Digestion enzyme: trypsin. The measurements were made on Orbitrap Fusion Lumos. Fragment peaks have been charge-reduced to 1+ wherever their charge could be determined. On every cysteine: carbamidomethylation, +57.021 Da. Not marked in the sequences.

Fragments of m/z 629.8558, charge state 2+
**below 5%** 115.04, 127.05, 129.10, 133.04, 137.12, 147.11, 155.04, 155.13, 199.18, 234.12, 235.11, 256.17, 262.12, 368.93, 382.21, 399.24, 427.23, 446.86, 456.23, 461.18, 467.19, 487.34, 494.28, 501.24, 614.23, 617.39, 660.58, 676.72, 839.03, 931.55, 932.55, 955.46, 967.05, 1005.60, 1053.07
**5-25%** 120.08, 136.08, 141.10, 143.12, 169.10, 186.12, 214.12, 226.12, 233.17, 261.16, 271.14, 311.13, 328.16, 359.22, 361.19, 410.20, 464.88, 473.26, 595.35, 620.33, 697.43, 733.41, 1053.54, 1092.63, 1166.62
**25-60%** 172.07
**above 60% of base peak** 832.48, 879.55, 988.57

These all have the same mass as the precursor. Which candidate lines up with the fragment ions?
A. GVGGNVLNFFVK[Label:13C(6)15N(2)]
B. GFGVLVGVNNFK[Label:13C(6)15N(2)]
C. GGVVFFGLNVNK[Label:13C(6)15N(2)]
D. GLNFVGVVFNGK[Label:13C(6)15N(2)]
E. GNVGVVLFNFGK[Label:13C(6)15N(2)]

Best fit: E
In terms of matched b and y ions, the counts are 4 for A, 3 for B, 2 for C, 2 for D and 12 for E.

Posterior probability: 0.99
Explained peaks:
  120.08 F immonium
  137.12 y1-18
  155.04 b2-17
  155.13 y1
  172.07 b2
  186.12 int. NV-28
  214.12 int. NV
  233.17 int. LF-28
  234.12 int. FN-28
  256.17 int. VGV
  261.16 int. LF
  262.12 int. FN
  271.14 b3
  311.13 b4-17
  328.16 b4
  359.22 y3
  399.24 a5
  410.20 b5-17
  427.23 b5
  456.23 y4-17
  473.26 y4
  620.33 y5
  733.41 y6
  832.48 y7
  931.55 y8
  988.57 y9